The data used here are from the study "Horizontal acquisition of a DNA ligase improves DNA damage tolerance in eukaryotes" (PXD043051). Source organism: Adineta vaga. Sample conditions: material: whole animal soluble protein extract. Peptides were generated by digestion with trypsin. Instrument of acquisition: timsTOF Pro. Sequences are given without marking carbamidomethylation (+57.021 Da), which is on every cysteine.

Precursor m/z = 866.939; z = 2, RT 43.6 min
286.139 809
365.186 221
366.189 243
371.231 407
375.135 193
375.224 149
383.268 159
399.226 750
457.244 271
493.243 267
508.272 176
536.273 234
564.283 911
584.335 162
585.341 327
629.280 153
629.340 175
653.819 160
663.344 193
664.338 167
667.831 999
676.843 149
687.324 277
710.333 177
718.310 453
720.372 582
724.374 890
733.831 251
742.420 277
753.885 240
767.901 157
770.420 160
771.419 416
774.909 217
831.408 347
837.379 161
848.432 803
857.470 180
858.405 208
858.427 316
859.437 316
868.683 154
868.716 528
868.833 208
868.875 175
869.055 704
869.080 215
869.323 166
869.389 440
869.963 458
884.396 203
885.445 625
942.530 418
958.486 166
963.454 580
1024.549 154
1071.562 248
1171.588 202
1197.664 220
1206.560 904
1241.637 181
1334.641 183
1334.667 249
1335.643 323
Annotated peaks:
y3 +MSK 365.19
y4 +Q 493.24
y5 +A 564.28
y6 +V 663.34
y7 +G 720.37
y8 +Q 848.43
y9 +D 963.45
y11 +GW 1206.56
y12 +K 1334.64
y12(2+) 667.83
y13(2+) +I 724.37
b3 +GEV 286.14
b4 +I 399.23
b6 +KG 584.34
b7 +W 770.42
b8 +D 885.45
y8-NH3 831.41
a4 371.23
a7 742.42
parent-NH3(2+) 858.43
Leading candidate: GEVIKGWDQGVAQMSK
Assignment confidence: 99%
Modifications: none
Elemental formula: C75H121N21O24S
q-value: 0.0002
Residues whose order the peaks leave open: G1-V3, M14-K16